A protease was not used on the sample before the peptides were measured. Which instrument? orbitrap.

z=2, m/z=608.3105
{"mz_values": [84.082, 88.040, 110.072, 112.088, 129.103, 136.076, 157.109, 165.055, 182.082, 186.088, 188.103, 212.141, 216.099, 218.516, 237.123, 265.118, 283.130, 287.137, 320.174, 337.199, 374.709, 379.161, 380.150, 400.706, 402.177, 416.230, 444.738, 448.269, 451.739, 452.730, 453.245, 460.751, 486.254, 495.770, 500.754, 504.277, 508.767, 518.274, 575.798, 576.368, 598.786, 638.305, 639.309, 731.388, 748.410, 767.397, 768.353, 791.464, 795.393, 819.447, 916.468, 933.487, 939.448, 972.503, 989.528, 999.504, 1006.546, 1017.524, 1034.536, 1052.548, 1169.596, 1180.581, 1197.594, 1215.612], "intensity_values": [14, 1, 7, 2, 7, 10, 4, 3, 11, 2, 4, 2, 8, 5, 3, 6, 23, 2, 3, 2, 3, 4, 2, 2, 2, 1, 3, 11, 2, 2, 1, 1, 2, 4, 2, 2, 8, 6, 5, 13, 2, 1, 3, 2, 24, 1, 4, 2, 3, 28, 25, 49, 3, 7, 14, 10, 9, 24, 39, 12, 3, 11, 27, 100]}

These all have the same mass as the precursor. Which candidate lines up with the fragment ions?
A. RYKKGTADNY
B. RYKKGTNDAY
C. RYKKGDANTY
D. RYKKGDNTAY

C

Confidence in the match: very strong
Ions assigned: [(1215.61, "precursor"), (933.49, "b8"), (1034.54, "b9"), (819.45, "b7"), (916.47, "b8-NH3"), (748.41, "b6"), (1017.52, "b9-NH3"), (283.13, "y2"), (84.08, "imm. K-NH3"), (576.37, "b4"), (182.08, "y1"), (448.27, "b3"), (136.08, "imm. Y"), (1006.55, "a9"), (508.77, "b9-H2O 2+"), (216.10, "internal-NT"), (265.12, "y2-H2O"), (379.16, "y3-H2O"), (188.10, "internal-NT-CO"), (768.35, "y7"), (320.17, "b2"), (374.71, "b6 2+"), (380.15, "y3-NH3"), (112.09, "imm. R-NH3"), (186.09, "internal-AN"), (731.39, "b6-NH3"), (287.14, "internal-ANT"), (88.04, "imm. D")]